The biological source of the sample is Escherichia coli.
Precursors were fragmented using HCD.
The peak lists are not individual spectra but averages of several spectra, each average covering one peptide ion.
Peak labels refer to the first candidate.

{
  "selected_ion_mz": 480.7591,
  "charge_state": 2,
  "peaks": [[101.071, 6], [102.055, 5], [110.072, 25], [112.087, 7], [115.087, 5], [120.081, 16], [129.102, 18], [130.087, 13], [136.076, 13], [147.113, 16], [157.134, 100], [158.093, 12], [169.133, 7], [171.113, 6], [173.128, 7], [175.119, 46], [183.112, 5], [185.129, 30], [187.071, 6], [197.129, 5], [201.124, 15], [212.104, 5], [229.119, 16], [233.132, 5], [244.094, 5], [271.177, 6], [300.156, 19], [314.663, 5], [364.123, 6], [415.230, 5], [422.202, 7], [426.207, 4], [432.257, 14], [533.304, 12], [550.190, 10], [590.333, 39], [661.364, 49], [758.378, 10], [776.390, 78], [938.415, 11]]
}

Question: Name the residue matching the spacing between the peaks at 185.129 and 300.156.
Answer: The distance between the peaks is 115.027, which fits the residue mass of aspartate (D), 115.027.

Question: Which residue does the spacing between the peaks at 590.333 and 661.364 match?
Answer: They sit 71.031 apart, and that matches alanine (A) (residue mass 71.037).

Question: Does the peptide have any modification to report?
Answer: Nope.

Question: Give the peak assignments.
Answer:
175.12: y1
432.26: y4
533.30: y5
590.33: y6
661.36: y7
776.39: y8
185.13: b2
300.16: b3
158.09: y1-NH3
271.18: y2-NH3
415.23: y4-NH3
758.38: y8-H2O
157.13: a2
173.13: internal SI-CO
183.11: internal SI-H2O
187.07: internal DA
201.12: internal SI
229.12: internal LD
244.09: internal DAG
112.09: imm R-NH3

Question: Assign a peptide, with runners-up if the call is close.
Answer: ALDAGTGSIR
Conf.: 0.99